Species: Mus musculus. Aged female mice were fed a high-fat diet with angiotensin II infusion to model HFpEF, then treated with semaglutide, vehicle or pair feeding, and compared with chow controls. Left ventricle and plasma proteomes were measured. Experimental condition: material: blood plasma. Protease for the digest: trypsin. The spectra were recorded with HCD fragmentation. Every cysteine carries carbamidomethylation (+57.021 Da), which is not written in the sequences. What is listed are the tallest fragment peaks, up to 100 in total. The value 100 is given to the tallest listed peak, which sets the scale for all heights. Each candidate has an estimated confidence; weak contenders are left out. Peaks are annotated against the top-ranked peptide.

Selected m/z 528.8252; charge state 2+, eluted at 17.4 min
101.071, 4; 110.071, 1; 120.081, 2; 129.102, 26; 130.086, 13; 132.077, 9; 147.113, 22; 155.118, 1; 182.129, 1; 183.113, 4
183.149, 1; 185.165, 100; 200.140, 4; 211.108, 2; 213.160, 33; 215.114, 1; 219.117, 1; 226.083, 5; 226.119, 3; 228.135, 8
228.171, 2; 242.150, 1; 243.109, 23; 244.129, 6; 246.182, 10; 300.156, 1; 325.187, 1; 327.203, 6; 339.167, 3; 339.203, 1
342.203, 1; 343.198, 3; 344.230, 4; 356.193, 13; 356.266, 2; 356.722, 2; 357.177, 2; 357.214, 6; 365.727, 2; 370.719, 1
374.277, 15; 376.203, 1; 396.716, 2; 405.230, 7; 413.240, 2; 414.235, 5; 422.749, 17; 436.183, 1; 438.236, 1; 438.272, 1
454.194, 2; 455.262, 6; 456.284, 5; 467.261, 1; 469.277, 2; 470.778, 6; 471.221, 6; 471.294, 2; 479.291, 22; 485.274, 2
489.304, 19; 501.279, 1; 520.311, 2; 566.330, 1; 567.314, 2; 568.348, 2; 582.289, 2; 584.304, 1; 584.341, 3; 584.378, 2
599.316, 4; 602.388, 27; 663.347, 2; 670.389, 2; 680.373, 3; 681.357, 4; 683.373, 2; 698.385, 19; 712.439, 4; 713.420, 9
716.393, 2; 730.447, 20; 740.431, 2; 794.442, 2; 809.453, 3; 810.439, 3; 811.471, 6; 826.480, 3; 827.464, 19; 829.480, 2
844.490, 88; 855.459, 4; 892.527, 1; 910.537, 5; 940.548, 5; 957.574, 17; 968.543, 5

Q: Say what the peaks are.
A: 185.165 [a2] | 844.490 [y7] | 213.160 [b2] | 602.388 [y5] | 129.102 [y1-H2O] | 243.109 [internal NQ] | 147.113 [y1] | 479.291 [y8++] | 730.447 [y6] | 489.304 [y4] | 827.464 [y7-NH3] | 422.749 [y7++] | 957.574 [y8] | 374.277 [y3] | 130.086 [y1-NH3] | 356.193 [internal LNQ] | 246.182 [y2] | 713.420 [y6-NH3] | 228.135 [internal LN] | 244.129 [internal DK] | 357.214 [y6-NH3++] | 327.203 [b3] | 470.778 [y8-NH3++] | 455.262 [b4] | 471.221 [internal NQID] | 811.471 [b7] | 940.548 [y8-NH3] | 414.235 [y7-NH3++] | 456.284 [internal IDKV] | 910.537 [b8] | 101.071 [immonium Q] | 712.439 [y6-H2O] | 200.140 [internal LN-CO] | 343.198 [internal DKV] | 826.480 [y7-H2O] | 228.171 [y2-H2O] | 356.722 [y6-H2O++] | 568.348 [b5] | 520.311 [prec-NH3++] | 485.274 [internal QIDK] | 683.373 [b6] | 794.442 [b7-NH3] | 357.177 [internal QID] | 584.378 [y5-H2O] | 356.266 [y3-H2O] | 365.727 [y6++] | 469.277 [internal LNQI] | 471.294 [y4-H2O] | 438.236 [b4-NH3] | 215.114 [internal NQ-CO] | 892.527 [b8-H2O] | 242.150 [internal QI]

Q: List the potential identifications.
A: VLNQIDKVK (near certain)

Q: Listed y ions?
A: y1, y2, y3, y4, y5, y6, y7 and y8.

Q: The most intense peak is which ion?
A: m/z 185.165 corresponds to a2, i.e. the first 2 residues (VL), charge 1+, minus CO.

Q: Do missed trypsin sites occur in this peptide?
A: The enzyme failed to cut after K7, giving a count of 1.

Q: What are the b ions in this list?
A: b2, b3, b4, b5, b6, b7 and b8.